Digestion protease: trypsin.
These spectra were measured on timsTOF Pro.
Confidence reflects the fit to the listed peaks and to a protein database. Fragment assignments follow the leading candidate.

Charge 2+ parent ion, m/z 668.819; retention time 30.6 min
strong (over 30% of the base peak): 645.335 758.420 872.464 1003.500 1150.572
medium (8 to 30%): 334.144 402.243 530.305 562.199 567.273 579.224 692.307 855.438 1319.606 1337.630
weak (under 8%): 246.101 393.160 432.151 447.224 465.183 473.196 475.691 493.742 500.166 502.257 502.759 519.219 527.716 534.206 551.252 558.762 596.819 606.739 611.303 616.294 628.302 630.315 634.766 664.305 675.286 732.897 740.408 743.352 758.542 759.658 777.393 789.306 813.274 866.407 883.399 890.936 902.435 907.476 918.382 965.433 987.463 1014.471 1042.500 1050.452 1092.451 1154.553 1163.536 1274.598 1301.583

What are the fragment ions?
y3 +NIR (402.243); y4 +Q (530.305); y5 +D (645.335); y6 +L (758.420); y7 +N (872.464); y8 +M (1003.500); y8 2+ (502.257); y9 +F (1150.572); y10 2+ +A (611.303); b3 +DAF (334.144); b4 +M (465.183); b5 +N (579.224); b6 +L (692.307); y5-NH3 (628.302); y6-H2O (740.408); y7-NH3 (855.438); y8-NH3 2+ (493.742); y9-NH3 2+ (567.273); b5-NH3 (562.199); b6-NH3 (675.286); b8-NH3 (918.382); int(FMN) (393.160)

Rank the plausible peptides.
DAFMNLDQNIR
Confidence: 99%
Alternative assignments: none found

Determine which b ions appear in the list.
b3, b4, b5 and b6.

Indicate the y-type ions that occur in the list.
y3, y4, y5, y6, y7, y8, y9 and y10.